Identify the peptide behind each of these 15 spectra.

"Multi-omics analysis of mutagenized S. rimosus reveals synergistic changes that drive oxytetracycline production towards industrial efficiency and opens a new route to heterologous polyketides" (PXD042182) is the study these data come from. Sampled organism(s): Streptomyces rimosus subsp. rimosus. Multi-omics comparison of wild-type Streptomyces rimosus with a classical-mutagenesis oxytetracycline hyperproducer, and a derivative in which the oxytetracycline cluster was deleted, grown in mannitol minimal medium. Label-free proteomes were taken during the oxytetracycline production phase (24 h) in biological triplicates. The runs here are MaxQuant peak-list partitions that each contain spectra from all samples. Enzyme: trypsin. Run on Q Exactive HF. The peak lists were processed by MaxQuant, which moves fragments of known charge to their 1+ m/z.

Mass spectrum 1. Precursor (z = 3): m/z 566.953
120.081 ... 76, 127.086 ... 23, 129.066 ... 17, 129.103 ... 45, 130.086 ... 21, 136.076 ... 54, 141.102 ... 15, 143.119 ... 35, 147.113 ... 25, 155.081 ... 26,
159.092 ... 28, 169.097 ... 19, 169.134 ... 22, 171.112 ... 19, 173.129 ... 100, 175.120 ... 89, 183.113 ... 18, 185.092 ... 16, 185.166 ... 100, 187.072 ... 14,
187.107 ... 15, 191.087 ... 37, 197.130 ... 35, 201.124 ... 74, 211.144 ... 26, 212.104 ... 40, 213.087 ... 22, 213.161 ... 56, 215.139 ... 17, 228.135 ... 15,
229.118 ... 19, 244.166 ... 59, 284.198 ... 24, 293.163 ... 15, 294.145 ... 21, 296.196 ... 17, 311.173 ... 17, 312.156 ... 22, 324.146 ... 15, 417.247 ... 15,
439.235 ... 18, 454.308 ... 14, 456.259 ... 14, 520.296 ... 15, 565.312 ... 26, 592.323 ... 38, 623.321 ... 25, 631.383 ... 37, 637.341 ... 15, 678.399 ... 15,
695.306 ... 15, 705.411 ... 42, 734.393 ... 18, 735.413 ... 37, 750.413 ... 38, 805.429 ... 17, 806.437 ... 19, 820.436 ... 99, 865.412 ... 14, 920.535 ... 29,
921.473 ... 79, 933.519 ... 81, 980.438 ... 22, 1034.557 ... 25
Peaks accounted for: {"175.120": "y1", "520.296": "y4", "734.393": "y6", "805.429": "y7", "324.146": "b2", "159.092": "imm. W"}
Match: WHPTQMLADVLTMR
Confidence: probable, 90%
Mods: none; Cleavages seen: 5 of 13

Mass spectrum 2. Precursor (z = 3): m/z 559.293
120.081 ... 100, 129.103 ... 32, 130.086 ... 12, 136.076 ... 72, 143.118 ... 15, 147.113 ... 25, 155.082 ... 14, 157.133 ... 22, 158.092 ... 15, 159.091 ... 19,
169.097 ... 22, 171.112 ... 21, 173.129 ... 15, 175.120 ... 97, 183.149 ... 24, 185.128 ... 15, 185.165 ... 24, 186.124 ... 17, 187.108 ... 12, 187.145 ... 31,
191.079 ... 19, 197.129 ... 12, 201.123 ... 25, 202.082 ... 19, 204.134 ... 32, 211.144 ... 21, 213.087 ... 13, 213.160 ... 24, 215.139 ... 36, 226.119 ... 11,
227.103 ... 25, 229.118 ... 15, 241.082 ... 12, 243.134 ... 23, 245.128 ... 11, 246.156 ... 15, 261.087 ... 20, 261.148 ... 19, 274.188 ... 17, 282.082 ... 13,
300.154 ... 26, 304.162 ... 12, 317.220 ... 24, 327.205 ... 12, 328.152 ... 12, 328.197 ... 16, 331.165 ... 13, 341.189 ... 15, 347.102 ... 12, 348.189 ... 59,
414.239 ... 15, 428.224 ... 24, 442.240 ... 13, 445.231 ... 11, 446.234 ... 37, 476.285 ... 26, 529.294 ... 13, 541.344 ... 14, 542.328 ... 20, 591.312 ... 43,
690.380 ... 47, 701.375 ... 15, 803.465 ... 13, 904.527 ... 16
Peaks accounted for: {"175.120": "y1", "476.285": "y4", "591.312": "y5", "690.380": "y6", "803.465": "y7", "202.082": "b2", "414.239": "b4", "158.092": "y1-NH3", "245.128": "y2-NH3"}
Match: SNVLC[Carbamidomethyl]DALLVDTISR
Confidence: confident, 99%
Mods: carbamidomethylation on C5; Cleavages seen: 7 of 14

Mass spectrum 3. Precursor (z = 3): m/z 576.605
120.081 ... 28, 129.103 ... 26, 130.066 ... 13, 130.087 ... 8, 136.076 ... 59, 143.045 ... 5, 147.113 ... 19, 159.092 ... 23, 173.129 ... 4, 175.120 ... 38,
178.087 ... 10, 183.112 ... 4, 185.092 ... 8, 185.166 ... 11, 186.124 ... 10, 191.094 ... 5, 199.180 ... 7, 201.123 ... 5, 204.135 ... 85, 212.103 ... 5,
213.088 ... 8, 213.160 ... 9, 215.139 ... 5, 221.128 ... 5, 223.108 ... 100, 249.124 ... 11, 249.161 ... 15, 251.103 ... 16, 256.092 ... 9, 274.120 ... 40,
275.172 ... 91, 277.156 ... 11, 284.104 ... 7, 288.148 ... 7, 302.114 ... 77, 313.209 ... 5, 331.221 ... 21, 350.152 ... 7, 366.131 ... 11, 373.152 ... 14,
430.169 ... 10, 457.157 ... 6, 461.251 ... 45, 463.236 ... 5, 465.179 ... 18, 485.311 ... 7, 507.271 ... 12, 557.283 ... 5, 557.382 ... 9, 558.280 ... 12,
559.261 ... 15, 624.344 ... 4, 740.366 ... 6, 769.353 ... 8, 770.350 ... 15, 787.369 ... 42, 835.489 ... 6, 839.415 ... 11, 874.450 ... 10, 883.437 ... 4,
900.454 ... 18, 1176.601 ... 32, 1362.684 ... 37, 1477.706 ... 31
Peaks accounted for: {"175.120": "y1", "331.221": "y2", "288.148": "y4²⁺", "787.369": "y6", "900.454": "y7", "507.271": "y8²⁺", "1176.601": "y9", "1362.684": "y10", "1477.706": "y11", "251.103": "b2", "366.131": "b3", "313.209": "y2-H2O", "557.283": "y4-H2O", "769.353": "y6-H2O", "770.350": "y6-NH3", "883.437": "y7-NH3", "223.108": "a2", "457.157": "internal PDED", "463.236": "internal WYL", "465.179": "internal YDW", "136.076": "imm. Y", "159.092": "imm. W"}
Match: SYDWYLLPDEDRR
Confidence: confident, 99%
Mods: none; Cleavages seen: 9 of 12

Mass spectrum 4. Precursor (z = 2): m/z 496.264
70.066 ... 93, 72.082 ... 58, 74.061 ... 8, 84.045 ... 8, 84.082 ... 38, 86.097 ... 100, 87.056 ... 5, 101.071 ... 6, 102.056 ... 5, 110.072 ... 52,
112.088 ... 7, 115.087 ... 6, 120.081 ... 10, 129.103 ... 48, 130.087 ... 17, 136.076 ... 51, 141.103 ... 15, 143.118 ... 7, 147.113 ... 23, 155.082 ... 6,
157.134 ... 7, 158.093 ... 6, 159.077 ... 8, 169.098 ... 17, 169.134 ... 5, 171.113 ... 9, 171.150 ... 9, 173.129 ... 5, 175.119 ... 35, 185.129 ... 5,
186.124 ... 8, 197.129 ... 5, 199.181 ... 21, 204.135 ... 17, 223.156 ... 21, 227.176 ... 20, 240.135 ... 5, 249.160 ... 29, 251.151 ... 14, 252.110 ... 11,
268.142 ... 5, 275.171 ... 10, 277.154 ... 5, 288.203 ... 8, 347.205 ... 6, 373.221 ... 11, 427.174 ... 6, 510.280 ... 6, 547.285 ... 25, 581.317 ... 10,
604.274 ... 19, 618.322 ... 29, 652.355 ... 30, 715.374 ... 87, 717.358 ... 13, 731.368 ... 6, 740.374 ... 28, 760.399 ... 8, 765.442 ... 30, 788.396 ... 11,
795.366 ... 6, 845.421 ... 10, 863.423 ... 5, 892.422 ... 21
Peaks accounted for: {"175.119": "y1", "347.205": "y3", "547.285": "y5", "618.322": "y6", "715.374": "y7", "277.154": "b2", "158.093": "y1-NH3", "249.160": "a2", "240.135": "internal PAA", "70.066": "imm. P", "74.061": "imm. T", "84.045": "imm. E-H2O", "86.097": "imm. L/I", "102.056": "imm. E", "112.088": "imm. R-NH3", "136.076": "imm. Y"}
Match: YLPAAETAR
Confidence: confident, 99%
Mods: none; Cleavages seen: 5 of 8

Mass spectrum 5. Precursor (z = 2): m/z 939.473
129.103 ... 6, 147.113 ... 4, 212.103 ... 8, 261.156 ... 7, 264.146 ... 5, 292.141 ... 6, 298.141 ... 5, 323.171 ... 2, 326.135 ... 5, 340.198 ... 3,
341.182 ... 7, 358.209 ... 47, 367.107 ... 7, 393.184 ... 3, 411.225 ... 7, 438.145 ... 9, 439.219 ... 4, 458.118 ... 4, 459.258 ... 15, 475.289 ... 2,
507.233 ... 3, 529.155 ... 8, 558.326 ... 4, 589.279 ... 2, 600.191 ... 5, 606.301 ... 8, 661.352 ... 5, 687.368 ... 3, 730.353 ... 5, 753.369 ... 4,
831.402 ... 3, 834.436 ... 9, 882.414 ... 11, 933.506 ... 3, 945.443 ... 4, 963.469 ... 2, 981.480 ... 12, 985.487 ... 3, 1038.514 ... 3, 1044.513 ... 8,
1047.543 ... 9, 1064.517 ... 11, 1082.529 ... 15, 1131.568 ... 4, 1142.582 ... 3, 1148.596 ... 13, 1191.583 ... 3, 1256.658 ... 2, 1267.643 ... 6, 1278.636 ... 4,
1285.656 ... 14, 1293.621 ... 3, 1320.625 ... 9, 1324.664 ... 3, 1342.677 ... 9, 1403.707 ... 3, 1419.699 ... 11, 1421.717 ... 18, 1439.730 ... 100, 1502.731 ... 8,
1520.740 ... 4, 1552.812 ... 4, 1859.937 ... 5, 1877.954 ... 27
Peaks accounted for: {"147.113": "y1", "261.156": "y2", "358.209": "y3", "459.258": "y4", "558.326": "y5", "687.368": "y6", "834.436": "y7", "933.506": "y8", "1047.543": "y9", "1148.596": "y10", "1285.656": "y11", "1342.677": "y12", "1439.730": "y13", "1552.812": "y14", "326.135": "b3", "439.219": "b4", "730.353": "b7", "831.402": "b8", "945.443": "b9", "1044.513": "b10", "1191.583": "b11", "1320.625": "b12", "1419.699": "b13", "1520.740": "b14", "129.103": "y1-H2O", "340.198": "y3-H2O", "341.182": "y3-NH3", "1131.568": "y10-NH3", "1267.643": "y11-H2O", "1324.664": "y12-H2O", "1421.717": "y13-H2O", "1502.731": "b14-H2O", "298.141": "a3", "411.225": "a4", "1877.954": "prec", "212.103": "internal PN", "292.141": "internal PGH", "507.233": "internal PGHTN", "606.301": "internal PGHTNV"}
Match: [Gln->pyro-Glu]-QDVIPGHTNVFEVTPNK
Confidence: confident, 99%
Mods: cyclisation to pyroglutamate on the N-terminus; Cleavages seen: 14 of 16

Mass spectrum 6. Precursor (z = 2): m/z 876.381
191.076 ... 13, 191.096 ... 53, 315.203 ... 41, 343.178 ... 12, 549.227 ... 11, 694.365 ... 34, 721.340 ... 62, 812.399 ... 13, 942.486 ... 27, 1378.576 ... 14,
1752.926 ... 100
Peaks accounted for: {"315.203": "y3", "694.365": "y7", "942.486": "y9", "1378.576": "y12"}
Match: ASNTC[Carbamidomethyl]EM[Oxidation]TFGANHPAK
Confidence: probable, 90%
Mods: carbamidomethylation on C5 and oxidation on M7; Cleavages seen: 4 of 15

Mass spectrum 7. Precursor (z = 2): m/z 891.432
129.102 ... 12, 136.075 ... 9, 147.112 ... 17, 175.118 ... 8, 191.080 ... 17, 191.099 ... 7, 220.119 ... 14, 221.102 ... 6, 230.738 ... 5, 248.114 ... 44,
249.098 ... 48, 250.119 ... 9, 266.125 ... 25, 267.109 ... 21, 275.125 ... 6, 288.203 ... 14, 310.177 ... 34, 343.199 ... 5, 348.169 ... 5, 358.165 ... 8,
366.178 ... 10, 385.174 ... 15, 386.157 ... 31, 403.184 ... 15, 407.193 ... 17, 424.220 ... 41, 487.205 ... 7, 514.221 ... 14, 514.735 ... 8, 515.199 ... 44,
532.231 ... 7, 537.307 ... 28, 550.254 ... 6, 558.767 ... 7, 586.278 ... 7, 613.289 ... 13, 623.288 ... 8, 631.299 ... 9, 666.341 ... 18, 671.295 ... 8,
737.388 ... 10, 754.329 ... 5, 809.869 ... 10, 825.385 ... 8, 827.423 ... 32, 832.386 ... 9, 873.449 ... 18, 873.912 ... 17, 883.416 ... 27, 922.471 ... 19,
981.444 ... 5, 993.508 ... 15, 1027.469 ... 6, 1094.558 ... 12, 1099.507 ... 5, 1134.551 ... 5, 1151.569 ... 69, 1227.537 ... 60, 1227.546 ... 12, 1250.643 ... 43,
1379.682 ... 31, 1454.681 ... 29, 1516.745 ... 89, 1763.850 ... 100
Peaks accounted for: {"147.112": "y1", "310.177": "y2", "424.220": "y3", "537.307": "y4", "666.341": "y5", "737.388": "y6", "922.471": "y8", "993.508": "y9", "1094.558": "y10", "1151.569": "y11", "1250.643": "y12", "1379.682": "y13", "1516.745": "y14", "266.125": "b2", "403.184": "b3", "532.231": "b4", "631.299": "b5", "558.767": "b11²⁺", "623.288": "b12²⁺", "129.102": "y1-H2O", "407.193": "y3-NH3", "1134.551": "y11-NH3", "248.114": "b2-H2O", "249.098": "b2-NH3", "385.174": "b3-H2O", "386.157": "b3-NH3", "514.221": "b4-H2O", "515.199": "b4-NH3", "613.289": "b5-H2O", "671.295": "b6-NH3", "1027.469": "b10-H2O", "514.735": "b10-NH3²⁺", "1099.507": "b11-NH3", "550.254": "b11-NH3²⁺", "1227.546": "b12-H2O", "1454.681": "b14-H2O", "809.869": "b15-NH3²⁺", "267.109": "internal HE", "275.125": "internal HH", "348.169": "internal HEV-H2O", "366.178": "internal HEV", "136.075": "imm. Y"}
Match: QHHEVGTAGQAEINYK
Confidence: confident, 99%
Mods: none; Cleavages seen: 13 of 15

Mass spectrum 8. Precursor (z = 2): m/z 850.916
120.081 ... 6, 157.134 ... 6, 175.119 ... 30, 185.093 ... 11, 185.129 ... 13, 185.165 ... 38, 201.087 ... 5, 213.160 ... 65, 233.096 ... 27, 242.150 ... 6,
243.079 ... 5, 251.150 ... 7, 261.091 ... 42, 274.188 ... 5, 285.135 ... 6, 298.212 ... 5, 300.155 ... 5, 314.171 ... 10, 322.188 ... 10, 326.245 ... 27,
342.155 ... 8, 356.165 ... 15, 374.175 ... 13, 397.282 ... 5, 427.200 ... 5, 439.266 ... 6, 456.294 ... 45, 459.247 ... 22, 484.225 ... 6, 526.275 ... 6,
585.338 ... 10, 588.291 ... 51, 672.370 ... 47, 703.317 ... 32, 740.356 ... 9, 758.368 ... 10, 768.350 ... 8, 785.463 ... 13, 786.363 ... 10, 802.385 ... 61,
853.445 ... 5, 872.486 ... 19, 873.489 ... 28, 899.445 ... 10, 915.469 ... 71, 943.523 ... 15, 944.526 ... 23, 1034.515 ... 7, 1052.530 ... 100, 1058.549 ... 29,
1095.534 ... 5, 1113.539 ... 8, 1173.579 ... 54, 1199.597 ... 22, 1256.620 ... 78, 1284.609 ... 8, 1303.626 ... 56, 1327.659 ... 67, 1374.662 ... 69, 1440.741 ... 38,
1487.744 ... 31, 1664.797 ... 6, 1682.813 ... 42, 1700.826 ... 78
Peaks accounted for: {"175.119": "y1", "322.188": "y2", "459.247": "y3", "588.291": "y4", "703.317": "y5", "802.385": "y6", "915.469": "y7", "1052.530": "y8", "1199.597": "y9", "1256.620": "y10", "1327.659": "y11", "1440.741": "y12", "261.091": "b2", "374.175": "b3", "786.363": "b7", "899.445": "b8", "1113.539": "b10", "1034.515": "y8-H2O", "243.079": "b2-H2O", "356.165": "b3-H2O", "427.200": "b4-H2O", "484.225": "b5-H2O", "768.350": "b7-H2O", "1095.534": "b10-H2O", "233.096": "a2", "758.368": "a7", "1700.826": "prec", "157.134": "internal LA-CO", "185.129": "internal LA", "185.165": "internal LV-CO", "213.160": "internal LV", "242.150": "internal LAG", "251.150": "internal HL", "285.135": "internal FH", "342.155": "internal GFH", "120.081": "imm. F"}
Match: EMLAGFHLVDEHFR
Confidence: confident, 99%
Mods: none; Cleavages seen: 12 of 13

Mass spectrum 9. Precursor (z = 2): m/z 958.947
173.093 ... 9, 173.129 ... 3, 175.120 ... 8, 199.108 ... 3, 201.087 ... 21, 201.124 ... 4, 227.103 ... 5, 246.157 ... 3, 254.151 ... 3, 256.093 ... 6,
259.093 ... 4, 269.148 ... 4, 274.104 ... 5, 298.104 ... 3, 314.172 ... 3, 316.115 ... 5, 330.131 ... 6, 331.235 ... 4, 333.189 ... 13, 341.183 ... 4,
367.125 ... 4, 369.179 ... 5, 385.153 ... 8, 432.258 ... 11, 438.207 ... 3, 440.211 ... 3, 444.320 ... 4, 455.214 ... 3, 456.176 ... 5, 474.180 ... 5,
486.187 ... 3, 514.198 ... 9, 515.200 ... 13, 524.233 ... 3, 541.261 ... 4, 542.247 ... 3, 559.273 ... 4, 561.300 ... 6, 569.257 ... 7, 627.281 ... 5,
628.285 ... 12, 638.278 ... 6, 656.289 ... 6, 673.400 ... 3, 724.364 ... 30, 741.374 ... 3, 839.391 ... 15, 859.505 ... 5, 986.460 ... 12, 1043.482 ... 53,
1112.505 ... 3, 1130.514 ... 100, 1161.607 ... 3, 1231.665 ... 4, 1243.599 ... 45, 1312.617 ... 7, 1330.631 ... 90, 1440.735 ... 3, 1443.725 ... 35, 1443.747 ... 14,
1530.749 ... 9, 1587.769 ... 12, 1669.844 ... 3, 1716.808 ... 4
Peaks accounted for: {"175.120": "y1", "246.157": "y2", "333.189": "y3", "432.258": "y4", "561.300": "y5", "724.364": "y6", "839.391": "y7", "986.460": "y8", "1043.482": "y9", "1130.514": "y10", "1243.599": "y11", "1330.631": "y12", "1443.725": "y13", "1530.749": "y14", "1587.769": "y15", "1716.808": "y16", "201.087": "b2", "330.131": "b3", "474.180": "b5", "1112.505": "y10-H2O", "1312.617": "y12-H2O", "456.176": "b5-H2O", "569.257": "b6-H2O", "656.289": "b7-H2O", "173.093": "a2", "173.129": "internal SL-CO", "201.124": "internal SL", "256.093": "internal EGS-H2O", "259.093": "internal EE", "274.104": "internal EGS", "298.104": "internal EEG-H2O", "316.115": "internal EEG"}
Match: AEEGSLSLSGFDYEVSAR
Confidence: confident, 99%
Mods: none; Cleavages seen: 16 of 17

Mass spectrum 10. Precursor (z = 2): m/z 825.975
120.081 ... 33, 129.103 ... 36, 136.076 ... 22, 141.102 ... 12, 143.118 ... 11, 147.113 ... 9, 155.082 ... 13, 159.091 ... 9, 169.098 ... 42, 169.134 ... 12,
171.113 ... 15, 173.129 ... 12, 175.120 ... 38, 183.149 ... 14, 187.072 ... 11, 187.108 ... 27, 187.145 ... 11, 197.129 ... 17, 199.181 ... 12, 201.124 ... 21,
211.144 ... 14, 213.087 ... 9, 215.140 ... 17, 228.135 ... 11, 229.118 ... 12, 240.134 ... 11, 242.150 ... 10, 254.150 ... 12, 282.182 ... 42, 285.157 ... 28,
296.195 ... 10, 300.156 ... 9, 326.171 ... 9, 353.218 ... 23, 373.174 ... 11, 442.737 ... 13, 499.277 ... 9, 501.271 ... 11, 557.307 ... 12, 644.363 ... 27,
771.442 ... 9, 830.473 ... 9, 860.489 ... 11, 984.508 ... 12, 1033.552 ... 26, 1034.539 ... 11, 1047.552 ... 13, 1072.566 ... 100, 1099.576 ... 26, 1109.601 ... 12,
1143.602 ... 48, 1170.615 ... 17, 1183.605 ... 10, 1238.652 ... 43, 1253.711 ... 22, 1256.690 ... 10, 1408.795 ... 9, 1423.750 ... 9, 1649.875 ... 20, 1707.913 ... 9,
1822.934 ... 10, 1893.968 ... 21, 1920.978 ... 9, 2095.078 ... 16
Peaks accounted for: {"175.120": "y1", "860.489": "y8", "1072.566": "y10", "1143.602": "y11", "1256.690": "y12", "199.181": "a2", "282.182": "internal LPA", "300.156": "internal DLA", "326.171": "internal PDL", "353.218": "internal PAIA", "373.174": "internal AEAT"}
Match: LLPAIAPDLAEATSIR
Confidence: probable, 90%
Mods: none; Cleavages seen: 5 of 15

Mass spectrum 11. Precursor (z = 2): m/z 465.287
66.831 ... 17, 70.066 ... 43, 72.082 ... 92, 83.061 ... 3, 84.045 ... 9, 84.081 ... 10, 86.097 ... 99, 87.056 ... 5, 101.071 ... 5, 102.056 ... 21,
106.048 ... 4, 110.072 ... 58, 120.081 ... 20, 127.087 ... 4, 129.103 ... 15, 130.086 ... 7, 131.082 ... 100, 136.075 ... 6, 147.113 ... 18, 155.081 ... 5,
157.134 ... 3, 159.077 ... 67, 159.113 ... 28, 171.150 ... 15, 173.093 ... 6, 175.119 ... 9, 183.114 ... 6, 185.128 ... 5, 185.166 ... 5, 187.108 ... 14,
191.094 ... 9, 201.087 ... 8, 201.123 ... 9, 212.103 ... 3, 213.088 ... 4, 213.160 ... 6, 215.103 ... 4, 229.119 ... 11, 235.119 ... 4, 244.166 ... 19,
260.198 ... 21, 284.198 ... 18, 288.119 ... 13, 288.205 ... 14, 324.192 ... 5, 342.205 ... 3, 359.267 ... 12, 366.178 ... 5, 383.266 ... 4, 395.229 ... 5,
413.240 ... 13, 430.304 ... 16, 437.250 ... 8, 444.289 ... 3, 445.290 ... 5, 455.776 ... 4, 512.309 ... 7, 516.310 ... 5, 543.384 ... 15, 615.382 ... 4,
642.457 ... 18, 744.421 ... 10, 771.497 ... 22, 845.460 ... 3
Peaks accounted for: {"147.113": "y1", "260.198": "y2", "359.267": "y3", "430.304": "y4", "543.384": "y5", "642.457": "y6", "771.497": "y7", "159.077": "b2", "288.119": "b3", "129.103": "y1-H2O", "130.086": "y1-NH3", "131.082": "a2", "157.134": "internal LA-CO", "173.093": "internal AE-CO", "185.128": "internal LA", "185.166": "internal VL-CO", "201.087": "internal AE", "201.123": "internal EV-CO", "213.160": "internal VL", "229.119": "internal EV", "284.198": "internal VLA", "324.192": "internal EVL-H2O", "342.205": "internal EVL", "383.266": "internal VLAV", "413.240": "internal AEVL", "72.082": "imm. V", "84.045": "imm. E-H2O", "84.081": "imm. K-NH3", "86.097": "imm. L/I", "102.056": "imm. E"}
Match: SAEVLAVLK
Confidence: confident, 99%
Mods: none; Cleavages seen: 7 of 8

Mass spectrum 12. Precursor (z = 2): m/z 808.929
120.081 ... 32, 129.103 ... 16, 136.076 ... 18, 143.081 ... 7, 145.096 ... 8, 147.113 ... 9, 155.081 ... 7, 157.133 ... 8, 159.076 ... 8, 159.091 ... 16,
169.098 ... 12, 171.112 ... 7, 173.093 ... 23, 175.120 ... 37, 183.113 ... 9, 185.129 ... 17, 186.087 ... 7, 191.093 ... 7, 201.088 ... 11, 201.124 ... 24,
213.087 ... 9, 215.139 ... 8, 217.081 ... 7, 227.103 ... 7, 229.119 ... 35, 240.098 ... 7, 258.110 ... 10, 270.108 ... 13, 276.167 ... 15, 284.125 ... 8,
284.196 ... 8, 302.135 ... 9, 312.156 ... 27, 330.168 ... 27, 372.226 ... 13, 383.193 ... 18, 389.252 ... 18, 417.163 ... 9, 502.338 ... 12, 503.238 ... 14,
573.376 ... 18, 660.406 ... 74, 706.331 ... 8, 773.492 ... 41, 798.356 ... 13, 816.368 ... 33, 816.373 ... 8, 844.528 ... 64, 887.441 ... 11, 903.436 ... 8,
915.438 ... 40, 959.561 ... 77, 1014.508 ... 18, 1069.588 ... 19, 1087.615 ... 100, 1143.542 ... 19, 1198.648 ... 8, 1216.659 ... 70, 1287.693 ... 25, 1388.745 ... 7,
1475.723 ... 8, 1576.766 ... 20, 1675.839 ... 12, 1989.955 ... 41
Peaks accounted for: {"175.120": "y1", "276.167": "y2", "389.252": "y3", "502.338": "y4", "573.376": "y5", "660.406": "y6", "773.492": "y7", "844.528": "y8", "959.561": "y9", "1087.615": "y10", "1216.659": "y11", "1287.693": "y12", "1388.745": "y13", "229.119": "b2", "330.168": "b3", "372.226": "y3-NH3", "1198.648": "y11-H2O", "312.156": "b3-H2O", "383.193": "b4-H2O", "201.124": "a2", "145.096": "internal TA-CO", "155.081": "internal TA-H2O", "157.133": "internal AL-CO", "159.076": "internal SA", "173.093": "internal TA", "185.129": "internal AL", "201.088": "internal AE", "215.139": "internal LT", "217.081": "internal DT", "240.098": "internal EQ-H2O", "258.110": "internal EQ", "284.125": "internal TAE-H2O", "302.135": "internal TAE", "417.163": "internal DTAE"}
Match: LDTAEQDALSALLTR
Confidence: confident, 99%
Mods: none; Cleavages seen: 13 of 14

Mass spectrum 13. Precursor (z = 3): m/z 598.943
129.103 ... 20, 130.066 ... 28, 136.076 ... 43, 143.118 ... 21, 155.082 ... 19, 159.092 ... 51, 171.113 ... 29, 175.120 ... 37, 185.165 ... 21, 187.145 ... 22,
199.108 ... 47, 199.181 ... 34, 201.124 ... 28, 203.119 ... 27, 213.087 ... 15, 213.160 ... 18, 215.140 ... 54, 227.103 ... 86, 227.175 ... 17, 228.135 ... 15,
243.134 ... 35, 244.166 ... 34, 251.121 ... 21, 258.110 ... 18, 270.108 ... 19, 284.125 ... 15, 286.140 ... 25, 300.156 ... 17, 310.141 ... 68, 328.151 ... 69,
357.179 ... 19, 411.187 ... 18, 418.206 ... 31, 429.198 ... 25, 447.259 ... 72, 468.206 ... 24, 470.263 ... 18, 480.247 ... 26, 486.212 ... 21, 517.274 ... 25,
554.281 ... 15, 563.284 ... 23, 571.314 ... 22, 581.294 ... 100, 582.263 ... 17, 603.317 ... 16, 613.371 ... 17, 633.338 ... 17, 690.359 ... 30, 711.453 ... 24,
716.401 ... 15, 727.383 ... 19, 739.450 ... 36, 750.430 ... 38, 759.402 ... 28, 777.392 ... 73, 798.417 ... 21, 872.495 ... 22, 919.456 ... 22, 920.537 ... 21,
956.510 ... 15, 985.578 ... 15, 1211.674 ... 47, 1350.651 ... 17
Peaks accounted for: {"175.120": "y1", "418.206": "y4", "517.274": "y5", "759.402": "y7", "480.247": "y9²⁺", "136.076": "imm. Y"}
Match: DHLC[Carbamidomethyl]FYEAELVGEGR
Confidence: probable, 90%
Mods: carbamidomethylation on C4; Cleavages seen: 5 of 14

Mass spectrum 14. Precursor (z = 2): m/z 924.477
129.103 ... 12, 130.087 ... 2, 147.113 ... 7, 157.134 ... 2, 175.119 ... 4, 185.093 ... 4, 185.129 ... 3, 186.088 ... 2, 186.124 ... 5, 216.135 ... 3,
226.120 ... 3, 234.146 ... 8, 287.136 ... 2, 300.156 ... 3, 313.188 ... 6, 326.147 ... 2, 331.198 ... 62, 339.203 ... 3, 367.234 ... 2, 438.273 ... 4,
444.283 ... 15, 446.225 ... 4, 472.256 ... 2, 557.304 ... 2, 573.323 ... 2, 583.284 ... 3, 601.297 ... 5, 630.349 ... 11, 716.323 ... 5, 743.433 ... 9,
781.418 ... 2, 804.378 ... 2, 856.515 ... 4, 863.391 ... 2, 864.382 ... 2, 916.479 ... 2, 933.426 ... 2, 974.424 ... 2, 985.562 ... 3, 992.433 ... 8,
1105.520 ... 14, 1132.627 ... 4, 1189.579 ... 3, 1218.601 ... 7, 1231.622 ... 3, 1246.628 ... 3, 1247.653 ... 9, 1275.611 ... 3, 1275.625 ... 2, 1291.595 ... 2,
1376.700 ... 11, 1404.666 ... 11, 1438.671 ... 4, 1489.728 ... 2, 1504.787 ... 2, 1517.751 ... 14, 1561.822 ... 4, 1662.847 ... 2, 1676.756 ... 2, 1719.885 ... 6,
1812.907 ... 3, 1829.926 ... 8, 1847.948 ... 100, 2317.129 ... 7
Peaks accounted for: {"147.113": "y1", "234.146": "y2", "331.198": "y3", "444.283": "y4", "573.323": "y5", "630.349": "y6", "743.433": "y7", "856.515": "y8", "985.562": "y9", "1132.627": "y10", "1247.653": "y11", "1376.700": "y12", "1504.787": "y13", "1561.822": "y14", "781.418": "y14²⁺", "1719.885": "y16", "186.088": "b3", "287.136": "b4", "472.256": "b6", "601.297": "b7", "716.323": "b8", "863.391": "b9", "992.433": "b10", "1105.520": "b11", "1218.601": "b12", "1275.625": "b13", "1404.666": "b14", "1517.751": "b15", "129.103": "y1-H2O", "130.087": "y1-NH3", "216.135": "y2-H2O", "313.188": "y3-H2O", "326.147": "b5-H2O", "583.284": "b7-H2O", "974.424": "b10-H2O", "1847.948": "prec", "185.093": "internal PS", "186.124": "internal GK", "300.156": "internal LGE"}
Match: GAGTGKEDFEILGELPSK
Confidence: confident, 99%
Mods: none; Cleavages seen: 16 of 17

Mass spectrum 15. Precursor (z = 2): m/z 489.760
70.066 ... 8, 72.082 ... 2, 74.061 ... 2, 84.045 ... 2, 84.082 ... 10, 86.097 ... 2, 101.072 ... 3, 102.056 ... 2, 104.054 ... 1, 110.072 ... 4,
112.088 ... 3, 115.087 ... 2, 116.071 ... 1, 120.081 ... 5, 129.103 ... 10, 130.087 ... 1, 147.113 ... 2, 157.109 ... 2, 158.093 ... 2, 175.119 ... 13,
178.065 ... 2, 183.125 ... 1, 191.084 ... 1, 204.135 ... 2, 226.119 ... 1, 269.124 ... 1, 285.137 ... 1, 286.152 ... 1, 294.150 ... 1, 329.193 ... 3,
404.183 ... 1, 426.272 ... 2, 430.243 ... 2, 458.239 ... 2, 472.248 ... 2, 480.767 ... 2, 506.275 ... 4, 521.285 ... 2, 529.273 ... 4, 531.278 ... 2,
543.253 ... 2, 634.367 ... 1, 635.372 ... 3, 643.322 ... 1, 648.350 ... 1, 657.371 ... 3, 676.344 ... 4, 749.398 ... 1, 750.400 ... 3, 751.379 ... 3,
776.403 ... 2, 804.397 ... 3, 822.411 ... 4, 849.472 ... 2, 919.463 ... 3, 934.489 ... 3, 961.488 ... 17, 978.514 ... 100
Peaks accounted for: {"175.119": "y1", "521.285": "y4", "751.379": "y6", "822.411": "y7", "329.193": "b3", "458.239": "b4", "529.273": "b5", "676.344": "b6", "804.397": "b7", "157.109": "y1-H2O", "158.093": "y1-NH3", "286.152": "y2-NH3", "430.243": "a4", "648.350": "a6", "776.403": "a7", "978.514": "prec", "74.061": "imm. T", "84.045": "imm. E-H2O", "101.072": "imm. Q", "102.056": "imm. E", "112.088": "imm. R-NH3", "120.081": "imm. F"}
Match: RATEAFQR
Confidence: confident, 99%
Mods: none; Cleavages seen: 7 of 7